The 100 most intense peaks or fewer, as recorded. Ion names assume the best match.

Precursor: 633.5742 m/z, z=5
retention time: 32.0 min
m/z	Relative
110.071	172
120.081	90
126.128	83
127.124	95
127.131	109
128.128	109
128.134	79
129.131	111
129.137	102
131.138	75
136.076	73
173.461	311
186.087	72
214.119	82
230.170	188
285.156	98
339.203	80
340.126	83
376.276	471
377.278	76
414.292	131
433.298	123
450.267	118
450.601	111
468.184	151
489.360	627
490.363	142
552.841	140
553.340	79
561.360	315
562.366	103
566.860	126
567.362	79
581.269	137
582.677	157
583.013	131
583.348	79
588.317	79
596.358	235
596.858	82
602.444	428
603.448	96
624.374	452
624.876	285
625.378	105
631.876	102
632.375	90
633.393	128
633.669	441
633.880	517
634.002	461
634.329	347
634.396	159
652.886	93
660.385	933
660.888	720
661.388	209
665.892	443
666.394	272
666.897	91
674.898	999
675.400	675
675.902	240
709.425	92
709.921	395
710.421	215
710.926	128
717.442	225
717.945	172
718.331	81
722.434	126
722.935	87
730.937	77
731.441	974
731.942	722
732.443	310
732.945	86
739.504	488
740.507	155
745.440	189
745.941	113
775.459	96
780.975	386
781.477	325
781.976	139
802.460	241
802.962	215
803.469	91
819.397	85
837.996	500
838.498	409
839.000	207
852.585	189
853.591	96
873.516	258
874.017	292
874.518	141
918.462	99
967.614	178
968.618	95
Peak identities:
  376.276 y1
  489.360 y2
  602.444 y3
  739.504 y4
  852.585 y5
  967.614 y6
  552.841 y7 2+
  596.358 y8 2+
  631.876 y9 2+
  660.385 y10 2+
  709.921 y11 2+
  745.440 y12 2+
  802.460 y13 2+
  414.292 b2
  561.360 b3
  775.459 b5
  566.860 b6 2+
  624.374 b7 2+
  674.898 b8 2+
  731.441 b9 2+
  780.975 b10 2+
  837.996 b11 2+
  873.516 b12 2+
  665.892 b8-H2O 2+
  722.434 b9-H2O 2+
  186.087 NA internal
  214.119 VN internal
  285.156 VNA internal
  340.126 SHD internal
  588.317 DK[+229.1629]D internal
  110.071 imm. H
  120.081 imm. F
  230.170 whole tag
  126.128 reporter
  127.124 reporter
  127.131 reporter
  128.128 reporter
  128.134 reporter
  129.131 reporter
  129.137 reporter
  131.138 reporter
  377.278 y1 iso1
  490.363 y2 iso1
  553.340 y7 2+ iso1
  562.366 b3 iso1
  567.362 b6 2+ iso1
  596.858 y8 2+ iso1
  603.448 y3 iso1
  624.876 b7 2+ iso1
  625.378 b7 2+ iso2
  632.375 y9 2+ iso1
  660.888 y10 2+ iso1
  661.388 y10 2+ iso2
  666.394 b8-H2O 2+ iso1
  666.897 b8-H2O 2+ iso2
  675.400 b8 2+ iso1
  675.902 b8 2+ iso2
  710.421 y11 2+ iso1
  710.926 y11 2+ iso2
  722.935 b9-H2O 2+ iso1
  731.942 b9 2+ iso1
  732.443 b9 2+ iso2
  732.945 b9 2+ iso3
  740.507 y4 iso1
  745.941 y12 2+ iso1
  781.477 b10 2+ iso1
  781.976 b10 2+ iso2
  802.962 y13 2+ iso1
  803.469 y13 2+ iso2
  838.498 b11 2+ iso1
  839.000 b11 2+ iso2
  853.591 y5 iso1
  874.017 b12 2+ iso1
  874.518 b12 2+ iso2
  968.618 y6 iso1
Proposed peptide: [+229.1629]-ALFVDK[+229.1629]DTIVNAVGASHDIHLLK[+229.1629] (prob. 99%)
Modifications: a TMT 6/10/11-plex tag on the N-terminus, a TMT 6/10/11-plex tag on K6 and a TMT 6/10/11-plex tag on K23
Formula: C136[13C]12H242N33[15N]3O39
Precursor mass error: -0.9 ppm
Matched intensity: 80%
From protein: Dynein regulatory complex subunit 3 (DRC3, Q9H069)
Residues: 442-464
Species: Homo sapiens
Neutral mass: 3162.835 Da

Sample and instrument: Origin (species): Homo sapiens. Sample details: material: sperm from semen; clinical group: normal. Proteins were cut into peptides with trypsin. Data were collected with HCD fragmentation on Orbitrap Fusion.